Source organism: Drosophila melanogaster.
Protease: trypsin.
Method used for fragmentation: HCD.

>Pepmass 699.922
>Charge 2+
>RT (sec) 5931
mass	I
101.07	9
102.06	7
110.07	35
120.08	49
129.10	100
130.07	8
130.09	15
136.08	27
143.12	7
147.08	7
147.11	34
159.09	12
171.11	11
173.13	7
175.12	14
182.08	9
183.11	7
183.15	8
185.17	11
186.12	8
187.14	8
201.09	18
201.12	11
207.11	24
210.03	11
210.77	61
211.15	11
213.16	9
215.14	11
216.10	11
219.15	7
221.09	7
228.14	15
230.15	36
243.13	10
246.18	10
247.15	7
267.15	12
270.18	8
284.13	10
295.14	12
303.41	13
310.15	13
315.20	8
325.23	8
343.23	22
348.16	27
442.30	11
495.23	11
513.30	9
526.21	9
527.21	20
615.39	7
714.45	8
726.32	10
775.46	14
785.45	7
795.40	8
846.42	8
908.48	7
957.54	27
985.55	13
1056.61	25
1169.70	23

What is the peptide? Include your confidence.
TKLVNEVQQLVK
Probability correct: 99%

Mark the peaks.
m/z 101.07: immonium Q
m/z 102.06: immonium E
m/z 129.10: y(1)-H2O+
m/z 130.09: y(1)-NH3+
m/z 147.11: y(1)+
m/z 230.15: b(2)+
m/z 246.18: y(2)+
m/z 325.23: b(3)-H2O+
m/z 343.23: b(3)+
m/z 442.30: b(4)+
m/z 615.39: y(5)+
m/z 714.45: y(6)+
m/z 957.54: y(8)+
m/z 1056.61: y(9)+
m/z 1169.70: y(10)+

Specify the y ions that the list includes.
y1, y2, y5, y6, y8, y9 and y10.

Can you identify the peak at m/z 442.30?
m/z 442.30 is labelled b(4)+, which refers to the first 4 residues (TKLV), charge 1+.